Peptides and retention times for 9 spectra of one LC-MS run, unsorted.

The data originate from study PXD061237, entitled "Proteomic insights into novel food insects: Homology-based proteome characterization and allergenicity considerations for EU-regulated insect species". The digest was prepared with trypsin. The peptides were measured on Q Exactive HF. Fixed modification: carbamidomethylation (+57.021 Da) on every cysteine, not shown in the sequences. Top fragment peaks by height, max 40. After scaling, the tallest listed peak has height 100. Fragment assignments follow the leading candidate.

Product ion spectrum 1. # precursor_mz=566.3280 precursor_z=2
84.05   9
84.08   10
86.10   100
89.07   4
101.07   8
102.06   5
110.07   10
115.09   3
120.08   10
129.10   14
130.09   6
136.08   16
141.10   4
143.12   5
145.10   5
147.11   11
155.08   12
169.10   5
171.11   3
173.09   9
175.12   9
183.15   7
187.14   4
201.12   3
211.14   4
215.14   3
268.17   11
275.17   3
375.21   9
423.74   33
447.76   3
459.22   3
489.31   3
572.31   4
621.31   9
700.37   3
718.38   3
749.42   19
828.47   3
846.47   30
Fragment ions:
y_1 +K: 147.11
y_2 +Q: 275.17
y_4 +TL: 489.31
y_6 +PY: 749.42
y_6++: 375.21
y_7 +P: 846.47
y_7++: 423.74
b_2 +AT: 173.09
y_1-H2O: 129.10
y_1-NH3: 130.09
y_7-H2O: 828.47
b_2-H2O: 155.08
b_3-H2O: 268.17
a_2: 145.10
int(LP-CO): 183.15
int(TL-CO): 187.14
int(LP): 211.14
int(TL): 215.14
int(PPYT): 459.22
int(PPYTL): 572.31
int(PPYTLQ): 700.37
imm(Q-NH3): 84.05
imm(K-NH3): 84.08
imm(L/I): 86.10
imm(Q): 101.07
imm(Y): 136.08
Top candidate: ATLPPYTLQK
Posterior probability: 99%
RT: 27.9 min

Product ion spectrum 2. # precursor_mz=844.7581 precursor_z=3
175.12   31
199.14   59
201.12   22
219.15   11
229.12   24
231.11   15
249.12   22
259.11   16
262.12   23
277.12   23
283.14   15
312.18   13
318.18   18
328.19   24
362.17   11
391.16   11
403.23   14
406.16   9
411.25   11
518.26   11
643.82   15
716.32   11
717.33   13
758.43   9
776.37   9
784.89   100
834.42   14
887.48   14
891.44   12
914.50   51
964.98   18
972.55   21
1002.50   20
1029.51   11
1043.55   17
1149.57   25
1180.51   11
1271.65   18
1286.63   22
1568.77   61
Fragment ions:
y_1 +R: 175.12
y_2 +H: 312.18
y_3 +V: 411.25
y_6 +TFV: 758.43
y_7 +E: 887.48
y_8 +D: 1002.50
y_9 +F: 1149.57
y_10 +H: 1286.63
y_10++: 643.82
y_13 +PNA: 1568.77
y_13++: 784.89
y_14++ +V: 834.42
y_15++ +N: 891.44
y_16++ +F: 964.98
y_17++ +E: 1029.51
b_2 +VV: 199.14
b_3 +E: 328.19
y_13-NH3++: 776.37
int(VE-CO): 201.12
int(VE): 229.12
int(TF-H2O): 231.11
int(TF): 249.12
int(EF-H2O): 259.11
int(FN): 262.12
int(EF): 277.12
int(PNA): 283.14
int(EFN): 391.16
int(EFE): 406.16
Top candidate: VVEFEFNVPNAHFDETFVVHR
Posterior probability: 99%
RT: 45.0 min

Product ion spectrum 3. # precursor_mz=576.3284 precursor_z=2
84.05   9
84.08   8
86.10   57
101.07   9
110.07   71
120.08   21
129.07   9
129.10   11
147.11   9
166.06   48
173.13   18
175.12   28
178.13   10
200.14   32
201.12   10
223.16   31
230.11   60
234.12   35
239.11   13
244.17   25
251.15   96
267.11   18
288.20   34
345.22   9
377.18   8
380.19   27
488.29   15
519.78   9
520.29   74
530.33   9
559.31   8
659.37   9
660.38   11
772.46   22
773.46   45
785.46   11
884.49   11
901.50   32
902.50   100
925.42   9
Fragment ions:
y_1 +R: 175.12
y_2 +L: 288.20
y_4 +IE: 530.33
y_5 +E: 659.37
y_6 +L: 772.46
y_7 +E: 901.50
y_8++ +H: 519.78
b_2 +LH: 251.15
b_3 +E: 380.19
a_2: 223.16
int(HE-CO): 239.11
int(HE): 267.11
imm(E-H2O): 84.05
imm(L/I): 86.10
imm(H): 110.07
Top candidate: LHELEIELR
Posterior probability: 99%
RT: 29.3 min

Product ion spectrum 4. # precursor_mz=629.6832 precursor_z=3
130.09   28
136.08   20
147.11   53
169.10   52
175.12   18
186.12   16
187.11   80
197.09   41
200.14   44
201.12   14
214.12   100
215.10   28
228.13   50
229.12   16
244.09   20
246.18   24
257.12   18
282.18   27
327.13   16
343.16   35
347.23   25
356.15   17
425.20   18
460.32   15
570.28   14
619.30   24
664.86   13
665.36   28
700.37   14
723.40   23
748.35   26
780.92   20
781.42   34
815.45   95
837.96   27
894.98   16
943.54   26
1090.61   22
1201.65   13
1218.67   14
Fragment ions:
y_1 +K: 147.11
y_2 +V: 246.18
y_3 +T: 347.23
y_4 +L: 460.32
y_7 +PEE: 815.45
y_8 +K: 943.54
y_9 +F: 1090.61
y_10 +Q: 1218.67
y_12++ +VQ: 723.40
y_13++ +D: 780.92
b_2 +VN: 214.12
y_1-NH3: 130.09
y_10-NH3: 1201.65
y_11-H2O++: 664.86
y_11-NH3++: 665.36
b_2-NH3: 197.09
b_4-NH3: 425.20
a_2: 186.12
int(DV-CO): 187.11
int(NL-CO): 200.14
int(TV): 201.12
int(DV): 215.10
int(NL): 228.13
int(LD): 229.12
int(QQ): 257.12
int(NLD): 343.16
int(PEE): 356.15
y_13++ M+1: 781.42
Top candidate: VNLDVQQFKPEELTVK
Posterior probability: 99%
RT: 37.5 min

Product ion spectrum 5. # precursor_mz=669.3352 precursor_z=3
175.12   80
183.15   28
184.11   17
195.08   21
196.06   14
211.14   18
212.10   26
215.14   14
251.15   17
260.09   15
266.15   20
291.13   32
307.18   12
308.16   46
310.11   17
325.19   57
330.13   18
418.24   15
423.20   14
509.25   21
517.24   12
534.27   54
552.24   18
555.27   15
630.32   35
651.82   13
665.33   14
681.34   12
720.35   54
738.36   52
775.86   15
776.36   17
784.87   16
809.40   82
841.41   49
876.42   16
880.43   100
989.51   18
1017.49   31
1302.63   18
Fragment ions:
y_1 +R: 175.12
y_4 +PFD: 534.27
y_5 +F: 681.34
y_6 +G: 738.36
y_7 +A: 809.40
y_8 +A: 880.43
y_9 +H: 1017.49
y_9++: 509.25
y_12 +GDL: 1302.63
y_12++: 651.82
y_13++ +H: 720.35
y_14++ +E: 784.87
y_15++ +L: 841.41
b_2 +NP: 212.10
b_3 +I: 325.19
b_8: 876.42
b_9 +L: 989.51
y_4-NH3: 517.24
y_14-H2O++: 775.86
b_2-NH3: 195.08
b_3-H2O: 307.18
b_3-NH3: 308.16
a_2: 184.11
int(PI-CO): 183.15
int(PI): 211.14
int(LH): 251.15
int(HGD): 310.11
int(HGDL): 423.20
y_14-H2O++ M+1: 776.36
Top candidate: NPILEHGDLHAAGFPFDR
Posterior probability: 99%
RT: 36.0 min

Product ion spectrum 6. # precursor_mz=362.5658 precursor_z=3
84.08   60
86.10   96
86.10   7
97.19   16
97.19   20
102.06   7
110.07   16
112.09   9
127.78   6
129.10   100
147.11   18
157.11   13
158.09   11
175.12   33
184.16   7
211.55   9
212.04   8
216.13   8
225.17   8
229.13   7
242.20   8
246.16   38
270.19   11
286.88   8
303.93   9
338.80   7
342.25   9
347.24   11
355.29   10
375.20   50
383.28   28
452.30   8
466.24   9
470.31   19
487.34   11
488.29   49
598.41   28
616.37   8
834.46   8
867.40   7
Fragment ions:
y_1 +R: 175.12
y_2 +A: 246.16
y_3 +E: 375.20
y_4 +L: 488.29
y_5 +K: 616.37
b_2 +RI: 270.19
b_3 +I: 383.28
b_4 +S: 470.31
b_5 +K: 598.41
y_1-H2O: 157.11
y_1-NH3: 158.09
y_2-NH3: 229.13
b_4-H2O: 452.30
b_6-H2O++: 347.24
a_2: 242.20
a_3: 355.29
int(SK): 216.13
imm(K-NH3): 84.08
imm(L/I): 86.10
imm(E): 102.06
imm(R-NH3): 112.09
Top candidate: RIISKLEAR
Posterior probability: 99%
RT: 15.3 min

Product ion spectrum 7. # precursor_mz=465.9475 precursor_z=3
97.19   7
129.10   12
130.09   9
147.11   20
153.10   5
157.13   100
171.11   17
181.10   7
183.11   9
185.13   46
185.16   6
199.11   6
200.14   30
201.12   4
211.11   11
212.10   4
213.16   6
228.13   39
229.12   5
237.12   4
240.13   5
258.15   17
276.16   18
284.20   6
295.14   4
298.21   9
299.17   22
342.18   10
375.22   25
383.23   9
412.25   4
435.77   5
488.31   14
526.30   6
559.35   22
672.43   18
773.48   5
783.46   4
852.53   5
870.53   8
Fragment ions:
y_1 +K: 147.11
y_2 +E: 276.16
y_3 +V: 375.22
y_4 +I: 488.31
y_5 +A: 559.35
y_6 +L: 672.43
y_7 +T: 773.48
y_8 +P: 870.53
y_8++: 435.77
b_2 +AL: 185.13
b_3 +N: 299.17
b_4 +L: 412.25
b_5 +N: 526.30
y_1-H2O: 129.10
y_1-NH3: 130.09
y_2-H2O: 258.15
y_8-H2O: 852.53
a_2: 157.13
int(PT-CO): 171.11
int(PT-H2O): 181.10
int(IV-CO): 185.16
int(PT): 199.11
int(LN-CO): 200.14
int(VE-CO): 201.12
int(VE-H2O): 211.11
int(NP): 212.10
int(IV): 213.16
int(LN): 228.13
int(VE): 229.12
int(AIV): 284.20
int(LAI): 298.21
int(NLN): 342.18
int(PTLA): 383.23
Top candidate: ALNLNPTLAIVEK
Posterior probability: 99%
RT: 41.6 min

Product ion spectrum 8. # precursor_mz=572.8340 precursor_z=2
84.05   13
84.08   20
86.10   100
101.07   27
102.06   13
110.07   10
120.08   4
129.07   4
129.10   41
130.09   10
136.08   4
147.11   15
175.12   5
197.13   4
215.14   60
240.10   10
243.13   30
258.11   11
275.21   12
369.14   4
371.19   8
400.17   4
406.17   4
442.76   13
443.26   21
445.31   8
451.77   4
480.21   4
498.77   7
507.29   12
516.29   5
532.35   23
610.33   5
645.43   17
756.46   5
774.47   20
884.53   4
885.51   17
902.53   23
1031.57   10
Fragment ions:
y_1 +K: 147.11
y_2 +K: 275.21
y_4 +GL: 445.31
y_5 +S: 532.35
y_6 +I: 645.43
y_7 +E: 774.47
y_8 +Q: 902.53
y_8++: 451.77
y_9 +E: 1031.57
y_9++: 516.29
b_2 +LE: 243.13
b_3 +Q: 371.19
y_1-H2O: 129.10
y_1-NH3: 130.09
y_7-H2O: 756.46
y_8-H2O: 884.53
y_8-NH3: 885.51
y_8-H2O++: 442.76
y_8-NH3++: 443.26
y_9-H2O++: 507.29
a_2: 215.14
int(EQ-H2O): 240.10
int(EQ): 258.11
imm(E-H2O): 84.05
imm(K-NH3): 84.08
imm(L/I): 86.10
imm(Q): 101.07
imm(E): 102.06
Top candidate: LEQEISGLKK
Posterior probability: 99%
RT: 18.1 min

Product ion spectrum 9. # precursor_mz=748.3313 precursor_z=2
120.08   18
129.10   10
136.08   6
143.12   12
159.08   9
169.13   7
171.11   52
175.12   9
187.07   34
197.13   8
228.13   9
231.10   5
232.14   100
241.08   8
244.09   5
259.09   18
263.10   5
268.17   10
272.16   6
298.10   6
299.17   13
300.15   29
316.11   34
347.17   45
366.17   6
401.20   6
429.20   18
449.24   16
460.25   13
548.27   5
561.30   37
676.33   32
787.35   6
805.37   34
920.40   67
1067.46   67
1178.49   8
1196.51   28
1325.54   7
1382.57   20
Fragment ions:
y_1 +R: 175.12
y_2 +G: 232.14
y_3 +D: 347.17
y_4 +L: 460.25
y_5 +T: 561.30
y_6 +D: 676.33
y_7 +E: 805.37
y_8 +D: 920.40
y_9 +F: 1067.46
y_10 +E: 1196.51
y_11 +E: 1325.54
y_12 +G: 1382.57
b_2 +LG: 171.11
b_3 +E: 300.15
b_4 +E: 429.20
y_10-H2O: 1178.49
a_2: 143.12
a_3: 272.16
a_4: 401.20
int(GE-CO): 159.08
int(GE): 187.07
int(EE-CO): 231.10
int(EE-H2O): 241.08
int(EE): 259.09
int(FD): 263.10
int(GEE-H2O): 298.10
int(GEE): 316.11
imm(F): 120.08
Top candidate: LGEEFDEDTLDGR
Posterior probability: 99%
RT: 9.7 min